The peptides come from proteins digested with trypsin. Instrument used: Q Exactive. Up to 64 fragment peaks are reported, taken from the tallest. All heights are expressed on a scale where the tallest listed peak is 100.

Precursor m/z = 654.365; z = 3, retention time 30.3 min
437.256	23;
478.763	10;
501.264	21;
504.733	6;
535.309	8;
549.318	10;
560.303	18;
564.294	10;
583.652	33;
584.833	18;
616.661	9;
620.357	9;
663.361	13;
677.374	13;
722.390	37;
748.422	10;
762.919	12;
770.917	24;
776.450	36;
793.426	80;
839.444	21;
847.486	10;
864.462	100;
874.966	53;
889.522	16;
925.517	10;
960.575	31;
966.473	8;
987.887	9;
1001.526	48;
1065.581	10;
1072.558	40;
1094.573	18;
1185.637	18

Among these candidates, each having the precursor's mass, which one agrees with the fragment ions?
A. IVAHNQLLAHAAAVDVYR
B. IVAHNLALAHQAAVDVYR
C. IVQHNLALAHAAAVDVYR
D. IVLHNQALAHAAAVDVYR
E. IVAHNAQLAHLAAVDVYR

A, which is IVAHNQLLAHAAAVDVYR. Match counts for b and y ions: 20 for A, 10 for B, 16 for C, 16 for D and 11 for E.

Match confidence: almost certain
Peak labels: 437.256 [y3], 501.264 [y9^2], 535.309 [b5], 549.318 [b10^2], 583.652 [y16^3], 584.833 [b11^2], 620.357 [b12^2], 663.361 [b6], 722.390 [y6], 762.919 [b15^2], 770.917 [y14^2], 776.450 [b7], 793.426 [y7], 839.444 [y15^2], 864.462 [y8], 874.966 [y16^2], 889.522 [b8], 960.575 [b9], 1001.526 [y9], 1072.558 [y10], 1185.637 [y11]